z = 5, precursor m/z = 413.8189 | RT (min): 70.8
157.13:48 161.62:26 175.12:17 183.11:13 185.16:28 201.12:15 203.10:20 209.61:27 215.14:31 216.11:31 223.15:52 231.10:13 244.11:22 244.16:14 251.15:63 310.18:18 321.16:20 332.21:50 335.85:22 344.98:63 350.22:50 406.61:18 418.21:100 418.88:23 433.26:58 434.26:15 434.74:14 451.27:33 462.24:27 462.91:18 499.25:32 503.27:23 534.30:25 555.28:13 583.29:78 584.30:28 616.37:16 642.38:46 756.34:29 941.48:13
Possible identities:
  HIVTTEIEHHSILHPC(pam)K: likely
Precursor neutral mass: 2064.058 Da
Peak annotations:
157.13 48 unknown
161.62 26 unknown
175.12 17 unknown
183.11 13 int. VT-H2O
185.16 28 unknown
201.12 15 int. VT
203.10 20 int. TT
209.61 27 y3(2+)
215.14 31 unknown
216.11 31 unknown
223.15 52 a2
231.10 13 int. TE
244.11 22 unknown
244.16 14 unknown
251.15 63 b2
310.18 18 unknown
321.16 20 y2
332.21 50 b3-H2O
335.85 22 y8(3+)
344.98 63 unknown
350.22 50 b3
406.61 18 unknown
418.21 100 y3
418.88 23 unknown
433.26 58 b4-H2O
434.26 15 unknown
434.74 14 y7(2+)
451.27 33 b4
462.24 27 b8(2+)
462.91 18 unknown
499.25 32 unknown
503.27 23 y8(2+)
534.30 25 b5-H2O
555.28 13 y4
583.29 78 unknown
584.30 28 unknown
616.37 16 unknown
642.38 46 unknown
756.34 29 unknown
941.48 13 unknown

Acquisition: Sample from Aquifex aeolicus. Sample details: strain: VF5; material: cells; medium: SME mineral medium with H2/CO2 and thiosulfate; time: late exponential phase; extract: soluble fraction. Proteolysis was carried out with trypsin. Acquisition details: instrument Q Exactive, fragmentation HCD.